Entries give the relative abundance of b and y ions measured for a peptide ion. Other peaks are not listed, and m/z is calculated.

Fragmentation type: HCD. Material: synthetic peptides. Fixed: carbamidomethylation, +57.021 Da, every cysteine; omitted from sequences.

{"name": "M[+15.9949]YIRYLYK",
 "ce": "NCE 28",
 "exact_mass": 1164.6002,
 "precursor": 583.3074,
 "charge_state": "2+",
 "msms": [[147.113, 62, "y1"], [310.176, 71, "y2"], [372.181, 19, "b5 2+"], [428.723, 11, "b6 2+"], [742.425, 16, "y5"], [743.354, 21, "b5"], [855.509, 26, "y6"], [856.439, 90, "b6"], [1019.502, 100, "b7"]]}

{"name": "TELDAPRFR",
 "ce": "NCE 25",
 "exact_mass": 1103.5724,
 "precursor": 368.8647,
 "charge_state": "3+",
 "msms": [[175.119, 2, "y1"], [231.098, 11, "b2"], [288.174, 3, "y4 2+"], [323.693, 52, "y5 2+"], [381.206, 15, "y6 2+"], [437.748, 100, "y7 2+"], [502.270, 40, "y8 2+"]]}

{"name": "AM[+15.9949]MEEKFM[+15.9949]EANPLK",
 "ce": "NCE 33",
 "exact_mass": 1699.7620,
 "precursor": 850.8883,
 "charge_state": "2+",
 "msms": [[147.113, 38, "y1"], [219.080, 58, "b2"], [260.197, 11, "y2"], [350.120, 17, "b3"], [357.250, 100, "y3"], [471.293, 23, "y4"], [479.163, 14, "b4"], [542.330, 12, "y5"], [671.372, 16, "y6"], [741.852, 19, "y12 2+"], [818.408, 20, "y7"], [883.369, 17, "b7"], [965.476, 25, "y8"], [1093.571, 12, "y9"], [1230.484, 14, "b10"], [1344.527, 22, "b11"]]}

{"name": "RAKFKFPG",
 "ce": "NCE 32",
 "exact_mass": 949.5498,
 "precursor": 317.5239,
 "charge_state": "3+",
 "msms": [[173.092, 100, "y2"], [228.146, 46, "b2"], [252.158, 9, "b4 2+"], [316.206, 37, "b5 2+"], [320.160, 18, "y3"], [356.240, 38, "b3"], [389.740, 26, "b6 2+"], [448.255, 4, "y4"], [503.309, 38, "b4"], [631.404, 29, "b5"]]}

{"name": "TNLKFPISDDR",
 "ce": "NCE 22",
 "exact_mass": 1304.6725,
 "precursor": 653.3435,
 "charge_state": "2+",
 "msms": [[175.119, 16, "y1"], [216.098, 36, "b2"], [290.146, 48, "y2"], [329.182, 33, "b3"], [457.277, 18, "b4"], [489.256, 15, "y8 2+"], [492.205, 4, "y4"], [545.798, 29, "y9 2+"], [602.820, 10, "y10 2+"], [604.345, 58, "b5"], [702.342, 100, "y6"], [849.410, 91, "y7"], [977.505, 27, "y8"], [1016.541, 37, "b9"], [1090.589, 4, "y9"], [1131.568, 10, "b10"]]}

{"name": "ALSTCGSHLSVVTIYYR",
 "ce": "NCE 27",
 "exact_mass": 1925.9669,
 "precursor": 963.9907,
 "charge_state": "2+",
 "msms": [[175.119, 17, "y1"], [185.128, 6, "b2"], [338.182, 7, "y2"], [501.246, 42, "y3"], [614.330, 14, "y4"], [625.848, 7, "y10 2+"], [697.875, 8, "y12 2+"], [715.377, 38, "y5"], [777.890, 32, "y13 2+"], [814.351, 19, "b8"], [814.446, 12, "y6"], [828.414, 40, "y14 2+"], [871.930, 82, "y15 2+"], [913.514, 22, "y7"], [927.435, 34, "b9"], [928.472, 15, "y16 2+"], [1000.546, 100, "y8"], [1014.467, 15, "b10"], [1113.630, 43, "y9"], [1212.604, 25, "b12"], [1250.689, 51, "y10"], [1313.652, 7, "b13"], [1337.721, 15, "y11"], [1394.743, 33, "y12"], [1426.736, 17, "b14"], [1589.799, 6, "b15"], [1655.821, 5, "y14"], [1742.853, 8, "y15"]]}

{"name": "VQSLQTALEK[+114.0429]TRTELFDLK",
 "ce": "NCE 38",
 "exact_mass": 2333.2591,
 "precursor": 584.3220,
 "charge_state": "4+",
 "msms": [[147.113, 51, "y1"], [228.134, 33, "b2"], [260.197, 100, "y2"], [315.166, 14, "b3"], [375.224, 17, "y3"], [428.250, 9, "b4"], [511.287, 4, "y8 2+"], [522.292, 10, "y4"], [556.309, 10, "b5"], [561.811, 6, "y9 2+"], [635.376, 5, "y5"], [657.357, 4, "b6"], [682.880, 19, "y10 2+"], [747.402, 35, "y11 2+"], [803.944, 40, "y12 2+"], [839.462, 18, "y13 2+"], [889.986, 20, "y14 2+"], [954.015, 6, "y15 2+"], [1122.615, 5, "y9"]]}

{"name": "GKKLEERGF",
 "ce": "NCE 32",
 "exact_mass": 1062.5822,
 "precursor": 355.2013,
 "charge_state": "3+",
 "msms": [[166.086, 19, "y1"], [186.124, 33, "b2"], [223.108, 13, "y2"], [379.209, 53, "y3"], [439.740, 19, "y7 2+"], [508.251, 100, "y4"], [637.294, 87, "y5"], [750.378, 79, "y6"], [878.473, 15, "y7"]]}

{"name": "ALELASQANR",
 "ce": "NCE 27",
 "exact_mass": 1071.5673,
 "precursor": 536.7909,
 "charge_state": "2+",
 "msms": [[175.119, 5, "y1"], [185.128, 68, "b2"], [288.148, 3, "y5 2+"], [289.162, 9, "y2"], [314.171, 61, "b3"], [323.667, 3, "y6 2+"], [360.199, 17, "y3"], [380.209, 4, "y7 2+"], [427.255, 14, "b4"], [444.730, 8, "y8 2+"], [488.258, 18, "y4"], [498.292, 11, "b5"], [501.272, 5, "y9 2+"], [575.290, 79, "y5"], [585.324, 2, "b6"], [646.327, 100, "y6"], [713.383, 1, "b7"], [759.411, 68, "y7"], [784.420, 2, "b8"], [888.453, 65, "y8"]]}

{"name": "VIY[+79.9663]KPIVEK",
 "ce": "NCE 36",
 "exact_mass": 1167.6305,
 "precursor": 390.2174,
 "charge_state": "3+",
 "msms": [[147.113, 100, "y1"], [213.160, 13, "b2"], [276.155, 38, "y2"], [375.224, 43, "y3"], [456.189, 2, "b3"], [478.746, 9, "y7 2+"], [488.308, 14, "y4"], [535.288, 3, "y8 2+"], [584.284, 4, "b4"], [585.361, 60, "y5"], [681.337, 12, "b5"], [713.456, 10, "y6"], [956.485, 11, "y7"]]}

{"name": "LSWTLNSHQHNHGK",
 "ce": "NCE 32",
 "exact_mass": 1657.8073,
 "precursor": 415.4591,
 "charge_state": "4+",
 "msms": [[147.113, 18, "y1"], [201.123, 32, "b2"], [204.134, 36, "y2"], [341.193, 29, "y3"], [429.210, 19, "y7 2+"], [455.236, 20, "y4"], [472.726, 37, "y8 2+"], [529.747, 65, "y9 2+"], [586.289, 43, "y10 2+"], [592.295, 39, "y5"], [636.813, 100, "y11 2+"], [720.354, 17, "y6"], [857.413, 19, "y7"], [944.445, 20, "y8"], [1058.487, 26, "y9"]]}

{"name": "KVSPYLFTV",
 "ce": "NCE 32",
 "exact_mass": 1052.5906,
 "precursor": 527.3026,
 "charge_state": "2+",
 "msms": [[118.086, 38, "y1"], [219.134, 100, "y2"], [228.171, 5, "b2"], [315.203, 15, "b3"], [344.705, 2, "b6 2+"], [366.202, 7, "y3"], [412.255, 2, "b4"], [468.763, 5, "b8 2+"], [575.319, 27, "b5"], [688.403, 73, "b6"], [739.403, 4, "y6"], [835.471, 49, "b7"], [936.519, 11, "b8"]]}

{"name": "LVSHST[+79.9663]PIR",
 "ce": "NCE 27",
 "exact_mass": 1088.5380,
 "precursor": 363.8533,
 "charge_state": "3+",
 "msms": [[175.119, 34, "y1"], [193.132, 5, "y3 2+"], [213.160, 12, "b2"], [219.129, 2, "b4 2+"], [288.203, 5, "y2"], [385.256, 100, "y3"], [395.684, 70, "y6 2+"], [439.200, 95, "y7 2+"], [488.734, 51, "y8 2+"], [653.302, 39, "y5"], [790.361, 6, "y6"], [877.393, 4, "y7"]]}